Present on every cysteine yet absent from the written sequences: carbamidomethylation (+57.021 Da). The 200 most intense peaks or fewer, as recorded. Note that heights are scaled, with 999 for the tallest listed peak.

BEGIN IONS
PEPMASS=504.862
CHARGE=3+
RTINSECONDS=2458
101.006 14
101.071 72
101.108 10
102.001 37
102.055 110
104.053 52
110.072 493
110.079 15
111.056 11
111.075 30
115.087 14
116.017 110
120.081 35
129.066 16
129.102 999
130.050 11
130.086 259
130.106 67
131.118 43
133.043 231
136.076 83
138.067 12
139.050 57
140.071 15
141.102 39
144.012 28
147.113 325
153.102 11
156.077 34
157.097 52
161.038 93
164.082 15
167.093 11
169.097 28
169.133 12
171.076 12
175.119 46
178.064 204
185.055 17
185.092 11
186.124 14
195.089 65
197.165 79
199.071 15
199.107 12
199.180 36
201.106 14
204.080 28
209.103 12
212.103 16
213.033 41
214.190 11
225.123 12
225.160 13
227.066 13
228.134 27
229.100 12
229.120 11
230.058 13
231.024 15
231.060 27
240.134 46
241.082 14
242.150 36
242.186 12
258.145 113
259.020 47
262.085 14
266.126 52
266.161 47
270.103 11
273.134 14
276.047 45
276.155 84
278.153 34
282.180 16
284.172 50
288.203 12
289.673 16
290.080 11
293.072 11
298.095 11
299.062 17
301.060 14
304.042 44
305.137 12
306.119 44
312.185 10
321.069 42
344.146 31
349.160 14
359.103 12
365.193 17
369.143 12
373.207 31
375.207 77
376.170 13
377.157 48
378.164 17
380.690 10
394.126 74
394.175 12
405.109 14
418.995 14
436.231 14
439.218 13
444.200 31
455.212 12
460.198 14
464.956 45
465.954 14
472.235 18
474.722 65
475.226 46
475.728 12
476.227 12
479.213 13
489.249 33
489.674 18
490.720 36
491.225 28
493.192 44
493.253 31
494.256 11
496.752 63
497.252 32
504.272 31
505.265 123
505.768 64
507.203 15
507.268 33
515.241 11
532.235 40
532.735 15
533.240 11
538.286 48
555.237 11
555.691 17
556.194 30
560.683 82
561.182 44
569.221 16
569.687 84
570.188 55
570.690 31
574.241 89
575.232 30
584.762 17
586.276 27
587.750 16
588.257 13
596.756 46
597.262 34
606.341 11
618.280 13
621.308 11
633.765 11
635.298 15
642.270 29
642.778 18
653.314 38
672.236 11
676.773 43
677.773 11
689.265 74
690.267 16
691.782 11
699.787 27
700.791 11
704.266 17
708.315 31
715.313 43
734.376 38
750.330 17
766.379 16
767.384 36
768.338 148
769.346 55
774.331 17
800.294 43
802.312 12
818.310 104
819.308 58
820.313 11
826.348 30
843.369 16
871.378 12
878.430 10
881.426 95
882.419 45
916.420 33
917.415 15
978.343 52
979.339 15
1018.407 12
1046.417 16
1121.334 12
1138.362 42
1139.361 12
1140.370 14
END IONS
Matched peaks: [(147.113, "y1"), (278.153, "y2"), (375.207, "y3"), (489.249, "y4"), (380.690, "y6++"), (474.722, "y8++"), (532.235, "y9++"), (596.756, "y10++"), (676.773, "y11++"), (321.069, "b2"), (1138.362, "b9"), (569.687, "b9++"), (129.102, "y1-H2O"), (130.086, "y1-NH3"), (587.750, "y10-H2O++"), (1121.334, "b9-NH3"), (560.683, "b9-H2O++"), (133.043, "a1"), (293.072, "a2"), (405.109, "CED internal"), (460.198, "DGMR internal"), (101.108, "imm. K"), (102.055, "imm. E"), (104.053, "imm. M"), (130.106, "y1-H2O isotope"), (475.226, "y8++ isotope"), (475.728, "y8++ 2nd isotope"), (476.227, "y8++ 3rd isotope"), (532.735, "y9++ isotope"), (533.240, "y9++ 2nd isotope"), (561.182, "b9-H2O++ isotope"), (570.188, "b9++ isotope"), (570.690, "b9++ 2nd isotope"), (588.257, "y10-H2O++ isotope"), (597.262, "y10++ isotope"), (1139.361, "b9 isotope"), (1140.370, "b9 2nd isotope")]
Top candidate: CCEDGMRDNPMK, probability 99%
Modifications: only the fixed ones | Molecular formula: C56H93N19O22S4 | Calculated mass: 1511.5625 Da | Cleavages seen: 9 of 11 | From protein: Complement C3 (C3, Q2UVX4) | Location: 691-702 | Protein's organism: Bos taurus | Neutral mass: 1511.564 Da | Order not fixed by the main ion series: G5-M6, R7-D8

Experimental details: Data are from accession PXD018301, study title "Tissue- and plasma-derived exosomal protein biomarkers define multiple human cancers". The study covers Homo sapiens and Mus musculus. Conditions of this sample: material: exosomes from cell culture supernatant; extract: sequential ultracentrifugation, tryptic digest. Proteins were proteolysed with trypsin. Fragmentation by HCD.